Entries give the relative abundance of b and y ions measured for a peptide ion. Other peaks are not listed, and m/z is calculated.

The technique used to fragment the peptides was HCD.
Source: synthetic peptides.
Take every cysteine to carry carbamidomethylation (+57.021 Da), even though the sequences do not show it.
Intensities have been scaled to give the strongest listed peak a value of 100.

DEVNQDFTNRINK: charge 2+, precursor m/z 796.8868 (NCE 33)
<pre>
147.113 9 <y1>
245.077 100 <b2>
261.156 18 <y2>
344.145 19 <b3>
374.240 4 <y3>
446.754 2 <y7²⁺>
458.188 7 <b4>
504.267 2 <y8²⁺>
530.341 7 <y4>
568.296 5 <y9²⁺>
586.247 4 <b5>
625.318 17 <y10²⁺>
644.384 12 <y5>
674.852 13 <y11²⁺>
701.274 3 <b6>
739.373 5 <y12²⁺>
745.432 22 <y6>
892.500 36 <y7>
1007.527 46 <y8>
1135.585 24 <y9>
1219.534 7 <b10>
1249.628 31 <y10>
1332.618 4 <b11>
1348.697 4 <y11>
1446.661 3 <b12>
</pre>

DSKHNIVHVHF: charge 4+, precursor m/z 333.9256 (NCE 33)
<pre>
166.084 92 <b3²⁺>
166.086 92 <y1>
203.066 4 <b2>
234.614 7 <b4²⁺>
251.147 4 <y6³⁺>
270.140 15 <y4²⁺>
291.635 9 <b5²⁺>
303.145 100 <y2>
319.674 12 <y5²⁺>
331.161 2 <b3>
334.847 7 <y8³⁺>
348.177 5 <b6²⁺>
376.216 3 <y6²⁺>
377.545 2 <y9³⁺>
402.214 16 <y3>
406.556 2 <y10³⁺>
466.241 16 <b8²⁺>
468.220 6 <b4>
501.767 10 <y8²⁺>
539.273 20 <y4>
582.263 9 <b5>
638.341 9 <y5>
</pre>

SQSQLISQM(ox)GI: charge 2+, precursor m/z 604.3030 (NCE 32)
<pre>
132.102 9 <y1>
189.123 17 <y2>
216.098 100 <b2>
303.130 9 <b3>
336.159 84 <y3>
431.188 14 <b4>
464.217 6 <y4>
544.273 37 <b5>
551.249 32 <y5>
657.357 8 <b6>
664.333 4 <y6>
</pre>

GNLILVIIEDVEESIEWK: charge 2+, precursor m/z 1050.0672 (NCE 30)
<pre>
147.113 5 <y1>
172.072 37 <b2>
285.156 100 <b3>
333.192 24 <y2>
398.240 50 <b4>
462.235 13 <y3>
511.324 31 <b5>
575.319 12 <y4>
610.392 30 <b6>
662.351 18 <y5>
723.476 12 <b7>
791.393 14 <y6>
920.436 12 <y7>
1019.504 13 <y8>
1134.531 13 <y9>
1263.574 23 <y10>
1376.658 29 <y11>
1489.742 24 <y12>
1588.810 11 <y13>
</pre>

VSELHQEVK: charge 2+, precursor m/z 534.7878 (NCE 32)
<pre>
147.113 27 <y1>
187.108 19 <b2>
246.181 32 <y2>
316.150 12 <b3>
320.674 5 <y5²⁺>
375.224 5 <y3>
377.216 15 <y6²⁺>
412.201 3 <b7²⁺>
429.234 2 <b4>
441.738 14 <y7²⁺>
485.254 100 <y8²⁺>
503.282 19 <y4>
566.293 9 <b5>
640.341 48 <y5>
694.352 7 <b6>
753.425 29 <y6>
823.394 35 <b7>
882.468 28 <y7>
922.463 10 <b8>
969.500 40 <y8>
</pre>

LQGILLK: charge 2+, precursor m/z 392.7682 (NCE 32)
<pre>
147.113 100 <y1>
242.150 44 <b2>
260.197 67 <y2>
299.171 38 <b3>
373.281 38 <y3>
412.255 18 <b4>
543.386 85 <y5>
671.445 47 <y6>
</pre>

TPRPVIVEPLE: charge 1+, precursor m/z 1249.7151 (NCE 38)
<pre>
148.060 9 <y1>
199.108 42 <b2>
261.145 34 <y2>
355.209 100 <b3>
358.197 76 <y3>
487.240 10 <y4>
551.330 12 <b5>
664.414 18 <b6>
763.482 26 <b7>
892.525 80 <b8>
895.513 8 <y8>
1051.615 30 <y9>
1102.662 10 <b10>
1148.667 50 <y10>
</pre>

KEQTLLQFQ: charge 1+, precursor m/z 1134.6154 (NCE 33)
<pre>
147.076 24 <y1>
258.145 24 <b2>
294.145 24 <y2>
386.203 39 <b3>
422.203 12 <y3>
487.251 25 <b4>
535.287 7 <y4>
600.335 89 <b5>
648.372 6 <y5>
713.419 100 <b6>
841.478 73 <b7>
988.546 49 <b8>
</pre>